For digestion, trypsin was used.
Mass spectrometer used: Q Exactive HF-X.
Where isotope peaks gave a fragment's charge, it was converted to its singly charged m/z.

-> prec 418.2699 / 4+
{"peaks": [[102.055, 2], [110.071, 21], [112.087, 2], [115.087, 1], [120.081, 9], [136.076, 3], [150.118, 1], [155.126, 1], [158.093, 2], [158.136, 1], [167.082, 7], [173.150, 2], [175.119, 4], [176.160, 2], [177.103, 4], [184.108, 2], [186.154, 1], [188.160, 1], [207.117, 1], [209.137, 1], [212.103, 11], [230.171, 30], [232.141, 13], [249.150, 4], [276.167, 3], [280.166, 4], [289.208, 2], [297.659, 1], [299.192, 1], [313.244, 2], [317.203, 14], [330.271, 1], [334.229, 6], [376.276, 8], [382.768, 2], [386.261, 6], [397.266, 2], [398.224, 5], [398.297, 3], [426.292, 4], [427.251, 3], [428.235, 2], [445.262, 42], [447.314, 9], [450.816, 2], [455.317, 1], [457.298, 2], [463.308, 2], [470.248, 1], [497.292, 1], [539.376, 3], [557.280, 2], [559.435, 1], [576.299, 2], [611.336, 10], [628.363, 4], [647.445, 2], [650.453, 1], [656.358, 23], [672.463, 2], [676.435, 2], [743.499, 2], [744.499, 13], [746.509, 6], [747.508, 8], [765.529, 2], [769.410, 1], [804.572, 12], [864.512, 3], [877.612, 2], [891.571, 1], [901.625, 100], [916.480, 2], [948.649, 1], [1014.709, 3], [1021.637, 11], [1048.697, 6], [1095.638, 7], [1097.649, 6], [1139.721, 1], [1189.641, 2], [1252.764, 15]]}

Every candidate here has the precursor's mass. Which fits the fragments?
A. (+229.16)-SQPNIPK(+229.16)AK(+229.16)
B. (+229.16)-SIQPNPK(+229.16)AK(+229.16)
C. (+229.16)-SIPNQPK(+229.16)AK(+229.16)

Option A. For the b and y ions, the match counts are 8 for A, 5 for B and 5 for C.

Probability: 99%
Fragment annotation:
y1 +K(+229.16)	376.276
y2 +A	447.314
y3 +K(+229.16)	804.572
y4 +P	901.625
y5 +I	1014.709
b1 +(+229.16)-S	317.203
b2 +Q	445.262
b4 +PN	656.358
b2-H2O	427.251
b2-NH3	428.235
a1	289.208
a4	628.363
internal PN-CO	184.108
internal PN	212.103
internal PK(+229.16)	455.317
intact tag	230.171